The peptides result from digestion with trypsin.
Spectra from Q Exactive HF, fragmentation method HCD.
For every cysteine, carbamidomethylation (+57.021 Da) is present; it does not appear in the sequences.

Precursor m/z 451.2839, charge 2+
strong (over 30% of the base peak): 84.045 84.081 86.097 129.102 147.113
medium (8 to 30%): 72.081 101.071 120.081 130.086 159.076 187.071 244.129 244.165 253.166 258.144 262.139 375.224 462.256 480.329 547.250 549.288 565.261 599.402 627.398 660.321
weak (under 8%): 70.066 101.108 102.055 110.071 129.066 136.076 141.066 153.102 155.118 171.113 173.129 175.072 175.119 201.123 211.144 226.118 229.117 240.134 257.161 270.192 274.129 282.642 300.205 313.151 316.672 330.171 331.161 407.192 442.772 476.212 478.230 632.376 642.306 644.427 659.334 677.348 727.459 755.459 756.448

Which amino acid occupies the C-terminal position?
K, lysine.

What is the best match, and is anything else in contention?
IRPLFQK
Probability correct: 0.90

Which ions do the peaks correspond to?
y1 = 147.113 | y5 = 632.376 | b2 = 270.192 | b4 = 480.329 | b5 = 627.398 | b6 = 755.459 | y1-18 = 129.102 | y1-17 = 130.086 | y2-18 = 257.161 | y2-17 = 258.144 | b2-17 = 253.166 | a5 = 599.402 | a6 = 727.459 | precursor-17^2 = 442.772 | immonium P = 70.066 | immonium Q-17 = 84.045 | immonium K-17 = 84.081 | immonium L/I = 86.097 | immonium Q = 101.071 | immonium K = 101.108 | immonium F = 120.081
Likely co-fragmented peptide: KDYASLQSSLDK [z=3] - b2 = 244.129 | y2 = 262.139 | y3 = 375.224 | b3 = 407.192 | y4 = 462.256 | b4 = 478.230 | y5 = 549.288 | b5 = 565.261 | y6 = 677.348